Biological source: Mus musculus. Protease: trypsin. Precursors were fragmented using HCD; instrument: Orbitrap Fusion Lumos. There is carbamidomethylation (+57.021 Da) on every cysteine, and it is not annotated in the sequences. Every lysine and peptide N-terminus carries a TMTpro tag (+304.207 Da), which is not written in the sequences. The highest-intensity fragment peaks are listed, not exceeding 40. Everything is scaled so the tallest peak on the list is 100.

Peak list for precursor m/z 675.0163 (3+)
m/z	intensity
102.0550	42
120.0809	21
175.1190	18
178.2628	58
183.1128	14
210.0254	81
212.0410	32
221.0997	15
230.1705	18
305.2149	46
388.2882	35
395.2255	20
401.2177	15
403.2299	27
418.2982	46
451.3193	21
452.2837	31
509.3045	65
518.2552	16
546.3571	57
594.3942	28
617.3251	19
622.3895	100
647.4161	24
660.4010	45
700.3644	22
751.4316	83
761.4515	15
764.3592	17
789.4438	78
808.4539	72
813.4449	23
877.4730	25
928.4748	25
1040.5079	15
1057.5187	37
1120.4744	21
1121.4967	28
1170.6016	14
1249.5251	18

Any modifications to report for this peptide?
Yes; oxidation on M9.

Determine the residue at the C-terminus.
Arginine, written R.

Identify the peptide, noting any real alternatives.
* LQNEIEDLM(ox)VDVER: firm

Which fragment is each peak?
102.0550 -> immonium E | 175.1190 -> y1 | 305.2149 -> intact tag | 403.2299 -> y3 | 418.2982 -> b1 | 518.2552 -> y4 | 546.3571 -> b2 | 617.3251 -> y5 | 660.4010 -> b3 | 700.3644 -> y6-CH4SO | 761.4515 -> a4 | 764.3592 -> y6 | 789.4438 -> b4 | 813.4449 -> y7-CH4SO | 928.4748 -> y8-CH4SO | 1057.5187 -> y9-CH4SO | 1170.6016 -> y10-CH4SO